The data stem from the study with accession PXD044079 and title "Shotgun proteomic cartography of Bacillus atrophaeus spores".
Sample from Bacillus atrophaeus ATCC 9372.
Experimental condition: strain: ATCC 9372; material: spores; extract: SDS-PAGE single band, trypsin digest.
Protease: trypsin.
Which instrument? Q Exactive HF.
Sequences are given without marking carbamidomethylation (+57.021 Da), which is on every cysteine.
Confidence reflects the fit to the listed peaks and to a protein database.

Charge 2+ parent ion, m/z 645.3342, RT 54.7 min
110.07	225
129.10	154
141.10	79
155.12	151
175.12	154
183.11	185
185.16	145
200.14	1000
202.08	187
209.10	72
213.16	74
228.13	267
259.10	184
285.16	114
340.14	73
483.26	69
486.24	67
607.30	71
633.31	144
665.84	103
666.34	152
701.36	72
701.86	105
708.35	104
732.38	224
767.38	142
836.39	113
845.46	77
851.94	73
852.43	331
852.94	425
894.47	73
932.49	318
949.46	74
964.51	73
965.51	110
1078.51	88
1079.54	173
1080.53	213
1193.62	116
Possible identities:
#1 NSGVSIVFSSHR - 99%
Chemical formula: C55H88N18O18
Precursor error: +1.1 ppm
Matched intensity: 24%
Source protein: Na+-efflux ABC transporter (ATP-binding protein) (BATR1942_02570, A0ABM5LU78)
Position in protein: 177-188
Organism: Bacillus atrophaeus
Measured neutral mass: 1288.654 Da
Order not fixed by the main ion series: N1-S2, S9-H11
Peak identities:
m/z 110.07: imm. H
m/z 175.12: y1+
m/z 202.08: b2+
m/z 259.10: b3+
m/z 486.24: y4+
m/z 633.31: y5+
m/z 732.38: y6+
m/z 845.46: y7+
m/z 932.49: y8+